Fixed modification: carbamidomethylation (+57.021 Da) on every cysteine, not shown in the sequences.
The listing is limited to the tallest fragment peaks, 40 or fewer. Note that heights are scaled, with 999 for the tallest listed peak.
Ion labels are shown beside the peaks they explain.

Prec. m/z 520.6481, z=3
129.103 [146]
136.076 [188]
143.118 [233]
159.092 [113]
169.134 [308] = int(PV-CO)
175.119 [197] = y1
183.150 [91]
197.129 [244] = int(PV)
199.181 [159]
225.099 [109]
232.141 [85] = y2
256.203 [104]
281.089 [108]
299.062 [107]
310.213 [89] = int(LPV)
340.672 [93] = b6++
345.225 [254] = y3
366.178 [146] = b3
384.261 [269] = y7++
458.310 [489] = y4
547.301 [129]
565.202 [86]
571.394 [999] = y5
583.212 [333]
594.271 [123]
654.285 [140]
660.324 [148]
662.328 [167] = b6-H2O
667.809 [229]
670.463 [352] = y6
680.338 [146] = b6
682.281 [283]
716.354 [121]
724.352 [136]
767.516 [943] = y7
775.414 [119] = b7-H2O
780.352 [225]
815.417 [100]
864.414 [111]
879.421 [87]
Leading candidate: IDHQ(deam)GKLPVLLLGR
Assignment confidence: more likely than not

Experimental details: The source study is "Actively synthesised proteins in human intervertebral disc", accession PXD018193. Taxon: Homo sapiens. The sample: material: nucleus pulposus; treatment: ex vivo explant culture with heavy arginine and lysine in hypoxia (1% oxygen); time: 7 days; medium: arginine- and lysine-free alpha-MEM with 10% dialysed FBS, Arg6 and Lys4. Protein digestion was performed with trypsin. The spectra come from Orbitrap Fusion Lumos, and fragmentation was by HCD.